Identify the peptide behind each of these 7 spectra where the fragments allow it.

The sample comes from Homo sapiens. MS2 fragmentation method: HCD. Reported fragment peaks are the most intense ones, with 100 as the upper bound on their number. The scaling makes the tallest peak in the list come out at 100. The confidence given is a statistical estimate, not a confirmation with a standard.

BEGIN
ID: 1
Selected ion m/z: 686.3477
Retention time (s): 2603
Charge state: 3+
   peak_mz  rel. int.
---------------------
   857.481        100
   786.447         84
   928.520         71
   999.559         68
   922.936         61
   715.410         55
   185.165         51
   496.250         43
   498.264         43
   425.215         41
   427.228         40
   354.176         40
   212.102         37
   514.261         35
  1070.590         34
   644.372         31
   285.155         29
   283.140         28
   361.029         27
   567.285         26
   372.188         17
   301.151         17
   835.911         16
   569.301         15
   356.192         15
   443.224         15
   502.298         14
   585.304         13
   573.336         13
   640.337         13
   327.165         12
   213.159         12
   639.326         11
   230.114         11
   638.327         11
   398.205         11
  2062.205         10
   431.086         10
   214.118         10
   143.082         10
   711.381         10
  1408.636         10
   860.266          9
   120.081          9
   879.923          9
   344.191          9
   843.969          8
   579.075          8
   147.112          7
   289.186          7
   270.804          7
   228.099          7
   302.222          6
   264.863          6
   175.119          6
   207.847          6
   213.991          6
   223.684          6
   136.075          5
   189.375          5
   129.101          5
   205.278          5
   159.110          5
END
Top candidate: (+43.01)-DKGRERMAAAAAAAAAAAAAAQ (0.60) or other (0.40)
Peak assignments: -

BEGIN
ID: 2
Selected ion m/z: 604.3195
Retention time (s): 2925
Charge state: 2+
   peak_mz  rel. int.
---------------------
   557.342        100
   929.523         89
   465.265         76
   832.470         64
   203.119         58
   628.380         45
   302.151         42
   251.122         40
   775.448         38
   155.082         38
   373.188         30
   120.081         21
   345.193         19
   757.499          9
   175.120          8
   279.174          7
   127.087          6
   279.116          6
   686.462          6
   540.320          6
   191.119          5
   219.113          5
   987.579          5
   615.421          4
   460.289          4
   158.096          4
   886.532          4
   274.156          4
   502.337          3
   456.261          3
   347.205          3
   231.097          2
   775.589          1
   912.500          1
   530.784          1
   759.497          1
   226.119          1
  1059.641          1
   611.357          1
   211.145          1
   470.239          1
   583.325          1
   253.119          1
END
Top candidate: FMPGFAPLTAR (0.99)
Peak assignments: 175.120: y1; 347.205: y3; 460.289: y4; 557.342: y5; 279.174: y5^2; 628.380: y6; 775.448: y7; 832.470: y8; 929.523: y9; 465.265: y9^2; 530.784: y10^2; 279.116: b2; 540.320: y5-17; 611.357: y6-17; 912.500: y9-17; 456.261: y9-18^2; 251.122: a2; 127.087: int PG-28; 155.082: int PG; 191.119: int FA-28; 211.145: int PL; 219.113: int FA; 302.151: int PGF; 373.188: int PGFA; 470.239: int PGFAP; 583.325: int PGFAPL; 120.081: Imm-F

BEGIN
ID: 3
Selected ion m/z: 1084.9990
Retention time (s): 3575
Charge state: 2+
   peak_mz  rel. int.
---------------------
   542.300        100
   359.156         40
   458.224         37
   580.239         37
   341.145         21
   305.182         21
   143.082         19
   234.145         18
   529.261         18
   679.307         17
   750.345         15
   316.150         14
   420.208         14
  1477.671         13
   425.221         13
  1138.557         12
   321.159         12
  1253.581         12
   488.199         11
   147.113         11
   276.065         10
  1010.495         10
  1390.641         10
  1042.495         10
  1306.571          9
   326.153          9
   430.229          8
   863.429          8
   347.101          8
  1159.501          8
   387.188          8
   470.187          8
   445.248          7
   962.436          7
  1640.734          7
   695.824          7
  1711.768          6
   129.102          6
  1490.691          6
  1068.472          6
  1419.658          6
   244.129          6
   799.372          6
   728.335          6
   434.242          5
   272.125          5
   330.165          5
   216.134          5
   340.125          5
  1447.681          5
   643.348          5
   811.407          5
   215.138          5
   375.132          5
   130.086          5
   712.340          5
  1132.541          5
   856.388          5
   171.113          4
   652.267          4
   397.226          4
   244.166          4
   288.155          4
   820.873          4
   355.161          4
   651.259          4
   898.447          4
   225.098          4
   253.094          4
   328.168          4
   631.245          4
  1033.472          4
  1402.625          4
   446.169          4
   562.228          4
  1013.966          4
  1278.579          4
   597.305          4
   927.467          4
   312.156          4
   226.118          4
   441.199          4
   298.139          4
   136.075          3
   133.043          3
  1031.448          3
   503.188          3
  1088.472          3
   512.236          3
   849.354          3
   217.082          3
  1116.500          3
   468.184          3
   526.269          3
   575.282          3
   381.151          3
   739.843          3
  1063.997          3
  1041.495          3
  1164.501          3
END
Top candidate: (+43.01)-VTDVAYSHDGAFLAVC(+57.02)DASK (0.99)
Peak assignments: 147.113: y1; 234.145: y2; 305.182: y3; 420.208: y4; 580.239: y5; 679.307: y6; 750.345: y7; 863.429: y8; 1010.495: y9; 1138.557: y11; 1253.581: y12; 1390.641: y13; 695.824: y13^2; 1477.671: y14; 1640.734: y15; 820.873: y15^2; 1711.768: y16; 856.388: y16^2; 1013.966: y19^2; 143.082: b1; 244.129: b2; 359.156: b3; 458.224: b4; 529.261: b5; 1031.448: b9; 1088.472: b10; 1159.501: b11; 1306.571: b12; 1419.658: b13; 1490.691: b14; 129.102: y1-18; 130.086: y1-17; 288.155: y3-17; 562.228: y5-18; 226.118: b2-18; 341.145: b3-18; 216.134: a2; 430.229: a4; 1278.579: a12; 171.113: int VA; 217.082: int TD; 225.098: int SH; 253.094: int HD; 276.065: int C(+57.02)D; 298.139: int TDV-18; 316.150: int TDV; 340.125: int SHD; 347.101: int C(+57.02)DA; 375.132: int VC(+57.02)D; 381.151: int HDGA; 387.188: int TDVA; 446.169: int AVC(+57.02)D; 503.188: int YSHD; 133.043: Imm-C(cam); 136.075: Imm-Y

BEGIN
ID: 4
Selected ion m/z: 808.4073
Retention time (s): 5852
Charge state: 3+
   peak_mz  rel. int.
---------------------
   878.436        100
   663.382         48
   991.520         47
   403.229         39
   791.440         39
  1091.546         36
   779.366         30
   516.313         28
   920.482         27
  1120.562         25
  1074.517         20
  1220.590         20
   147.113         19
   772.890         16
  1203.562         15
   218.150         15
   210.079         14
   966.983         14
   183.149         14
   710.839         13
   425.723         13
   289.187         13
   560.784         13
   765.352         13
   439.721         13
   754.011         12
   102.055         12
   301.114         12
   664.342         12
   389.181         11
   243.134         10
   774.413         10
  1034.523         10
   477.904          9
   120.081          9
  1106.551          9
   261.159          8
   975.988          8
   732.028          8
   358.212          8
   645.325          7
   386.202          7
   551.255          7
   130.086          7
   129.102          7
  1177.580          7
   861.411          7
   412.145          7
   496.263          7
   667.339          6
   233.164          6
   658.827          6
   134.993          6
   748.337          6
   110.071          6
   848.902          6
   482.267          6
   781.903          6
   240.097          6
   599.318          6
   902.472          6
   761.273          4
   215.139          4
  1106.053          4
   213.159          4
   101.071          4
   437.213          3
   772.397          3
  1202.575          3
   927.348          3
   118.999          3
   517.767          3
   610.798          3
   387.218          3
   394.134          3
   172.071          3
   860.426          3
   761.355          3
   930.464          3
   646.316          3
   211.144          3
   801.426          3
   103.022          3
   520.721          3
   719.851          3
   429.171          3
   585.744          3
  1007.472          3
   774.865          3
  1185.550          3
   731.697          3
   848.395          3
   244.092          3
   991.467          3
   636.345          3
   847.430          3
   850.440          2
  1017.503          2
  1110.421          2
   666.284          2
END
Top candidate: (+42.01)-RLGEHNIEVLEGNEQFINAAK (0.90)
Peak assignments: 147.113: y1; 218.150: y2; 289.187: y3; 403.229: y4; 516.313: y5; 663.382: y6; 791.440: y7; 920.482: y8; 1034.523: y9; 517.767: y9^2; 1091.546: y10; 1220.590: y11; 610.798: y11^2; 667.339: y12^2; 129.102: y1-18; 130.086: y1-17; 386.202: y4-17; 774.413: y7-17; 902.472: y8-18; 1017.503: y9-17; 1074.517: y10-17; 1202.575: y11-18; 1203.562: y11-17; 658.827: y12-17^2; 772.397: y14-18^2; 772.890: y14-17^2; 172.071: int GN; 213.159: int VL; 215.139: int IE-28; 233.164: int FI-28; 243.134: int IE; 244.092: int NE; 261.159: int FI; 301.114: int EGN; 429.171: int GNEQ; 437.213: int LGEH; 101.071: Imm-Q; 102.055: Imm-E; 110.071: Imm-H; 120.081: Imm-F

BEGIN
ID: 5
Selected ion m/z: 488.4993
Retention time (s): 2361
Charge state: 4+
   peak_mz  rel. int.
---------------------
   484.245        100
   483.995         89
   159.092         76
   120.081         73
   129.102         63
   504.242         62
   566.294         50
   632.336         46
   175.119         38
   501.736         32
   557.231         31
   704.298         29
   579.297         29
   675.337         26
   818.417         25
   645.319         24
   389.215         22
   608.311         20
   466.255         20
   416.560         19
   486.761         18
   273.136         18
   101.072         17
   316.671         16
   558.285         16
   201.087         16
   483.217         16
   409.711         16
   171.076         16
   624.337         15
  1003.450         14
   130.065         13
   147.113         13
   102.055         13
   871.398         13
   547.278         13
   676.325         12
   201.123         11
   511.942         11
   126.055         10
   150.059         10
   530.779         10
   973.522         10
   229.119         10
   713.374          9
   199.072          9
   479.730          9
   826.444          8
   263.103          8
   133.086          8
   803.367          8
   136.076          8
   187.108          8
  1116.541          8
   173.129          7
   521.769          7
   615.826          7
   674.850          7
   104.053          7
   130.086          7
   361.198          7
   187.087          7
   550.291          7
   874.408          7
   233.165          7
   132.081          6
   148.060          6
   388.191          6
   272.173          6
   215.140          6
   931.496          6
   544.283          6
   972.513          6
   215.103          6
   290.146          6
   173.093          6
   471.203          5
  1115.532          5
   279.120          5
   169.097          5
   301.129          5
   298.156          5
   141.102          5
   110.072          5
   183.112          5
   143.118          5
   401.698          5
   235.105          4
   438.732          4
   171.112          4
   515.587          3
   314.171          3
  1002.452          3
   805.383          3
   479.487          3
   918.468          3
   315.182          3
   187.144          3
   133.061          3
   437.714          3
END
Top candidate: QSSDRFVAELWKDVDR (0.99)
Peak assignments: 175.119: y1; 290.146: y2; 389.215: y3; 504.242: y4; 632.336: y5; 316.671: y5^2; 818.417: y6; 409.711: y6^2; 931.496: y7; 466.255: y7^2; 530.779: y8^2; 566.294: y9^2; 615.826: y10^2; 511.942: y12^3; 550.291: y13^3; 579.297: y14^3; 608.311: y15^3; 521.769: y8-18^2; 199.072: b2-17; 557.231: b5-17; 279.120: b5-17^2; 704.298: b6-17; 803.367: b7-17; 401.698: b7-18^2; 874.408: b8-17; 1003.450: b9-17; 501.736: b9-18^2; 1116.541: b10-17; 558.285: b10-18^2; 101.072: a1; 483.995: precursor-18^4; 484.245: precursor-17^4; 143.118: int VA-28; 171.112: int VA; 173.093: int AE-28; 187.108: int DV-28; 201.087: int AE; 215.103: int DV; 314.171: int AEL; 315.182: int WK; 102.055: Imm-E; 120.081: Imm-F; 159.092: Imm-W

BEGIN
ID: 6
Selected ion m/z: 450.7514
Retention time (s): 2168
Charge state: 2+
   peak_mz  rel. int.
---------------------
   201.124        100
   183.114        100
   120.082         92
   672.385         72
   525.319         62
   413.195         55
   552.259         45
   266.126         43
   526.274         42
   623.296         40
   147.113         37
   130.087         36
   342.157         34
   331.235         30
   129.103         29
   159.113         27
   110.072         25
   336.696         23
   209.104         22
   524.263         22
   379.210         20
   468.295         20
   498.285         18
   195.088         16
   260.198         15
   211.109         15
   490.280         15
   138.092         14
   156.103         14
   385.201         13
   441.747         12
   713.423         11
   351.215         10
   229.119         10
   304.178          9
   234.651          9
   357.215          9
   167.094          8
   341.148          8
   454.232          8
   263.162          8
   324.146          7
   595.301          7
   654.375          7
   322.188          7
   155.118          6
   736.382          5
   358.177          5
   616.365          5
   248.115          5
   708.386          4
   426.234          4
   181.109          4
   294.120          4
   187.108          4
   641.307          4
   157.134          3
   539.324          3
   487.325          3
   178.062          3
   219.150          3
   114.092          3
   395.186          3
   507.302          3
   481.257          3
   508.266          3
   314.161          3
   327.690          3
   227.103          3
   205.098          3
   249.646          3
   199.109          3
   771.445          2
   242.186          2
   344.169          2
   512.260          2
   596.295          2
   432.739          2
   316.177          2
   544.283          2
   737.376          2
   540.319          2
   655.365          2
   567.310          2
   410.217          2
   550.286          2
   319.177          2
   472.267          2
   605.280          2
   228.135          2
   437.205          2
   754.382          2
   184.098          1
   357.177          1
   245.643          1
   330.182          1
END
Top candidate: EVFGHAIK (0.99)
Peak assignments: 147.113: y1; 260.198: y2; 331.235: y3; 468.295: y4; 234.651: y4^2; 525.319: y5; 263.162: y5^2; 672.385: y6; 336.696: y6^2; 229.119: b2; 641.307: b6; 129.103: y1-18; 130.087: y1-17; 242.186: y2-18; 655.365: y6-17; 211.109: b2-18; 358.177: b3-18; 552.259: b5-18; 623.296: b6-18; 736.382: b7-18; 201.124: a2; 441.747: precursor-18^2; 167.094: int GH-28; 181.109: int HA-28; 195.088: int GH; 205.098: int FG; 209.104: int HA; 266.126: int GHA; 322.188: int HAI; 342.157: int FGH; 379.210: int GHAI; 413.195: int FGHA; 110.072: Imm-H; 120.082: Imm-F

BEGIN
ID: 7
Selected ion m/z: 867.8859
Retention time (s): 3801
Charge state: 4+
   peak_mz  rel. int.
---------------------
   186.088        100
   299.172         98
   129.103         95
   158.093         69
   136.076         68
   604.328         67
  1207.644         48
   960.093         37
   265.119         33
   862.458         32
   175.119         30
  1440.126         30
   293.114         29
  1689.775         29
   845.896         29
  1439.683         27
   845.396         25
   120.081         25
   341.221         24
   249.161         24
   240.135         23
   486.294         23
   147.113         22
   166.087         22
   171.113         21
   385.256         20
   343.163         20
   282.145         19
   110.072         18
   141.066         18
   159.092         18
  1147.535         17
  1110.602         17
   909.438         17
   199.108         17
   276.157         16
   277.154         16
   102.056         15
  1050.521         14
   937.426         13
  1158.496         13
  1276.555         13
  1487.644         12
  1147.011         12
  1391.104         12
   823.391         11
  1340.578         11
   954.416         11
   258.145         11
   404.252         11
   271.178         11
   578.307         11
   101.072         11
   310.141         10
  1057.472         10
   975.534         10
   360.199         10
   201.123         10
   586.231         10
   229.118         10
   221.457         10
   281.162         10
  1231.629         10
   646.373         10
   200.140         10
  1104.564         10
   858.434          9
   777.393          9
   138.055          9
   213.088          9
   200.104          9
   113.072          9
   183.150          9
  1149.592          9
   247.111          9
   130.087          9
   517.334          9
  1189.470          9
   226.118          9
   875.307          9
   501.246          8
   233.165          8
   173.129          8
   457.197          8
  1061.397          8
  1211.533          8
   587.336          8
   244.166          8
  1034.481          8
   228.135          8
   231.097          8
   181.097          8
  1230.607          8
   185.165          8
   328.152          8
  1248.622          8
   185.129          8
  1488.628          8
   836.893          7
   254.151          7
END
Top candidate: NAIYEPTEEEC(+57.02)EWKPDEEDEISEELKEK (0.99)
Peak assignments: 147.113: y1; 276.157: y2; 404.252: y3; 517.334: y4; 646.373: y5; 862.458: y7; 975.534: y8; 1104.564: y9; 1689.775: y14; 845.396: y14^2; 909.438: y15^2; 1147.011: y18^2; 1211.533: y19^2; 1340.578: y21^2; 1391.104: y22^2; 960.093: y23^3; 1057.472: y25^3; 186.088: b2; 299.172: b3; 129.103: y1-18; 130.087: y1-17; 258.145: y2-18; 281.162: b3-18; 282.145: b3-17; 1158.496: b10-18; 158.093: a2; 271.178: a3; 310.141: int EPT-18; 328.152: int EPT; 457.197: int EPTE; 102.056: Imm-E; 136.076: Imm-Y; 159.092: Imm-W; 845.896: y14^2 M+1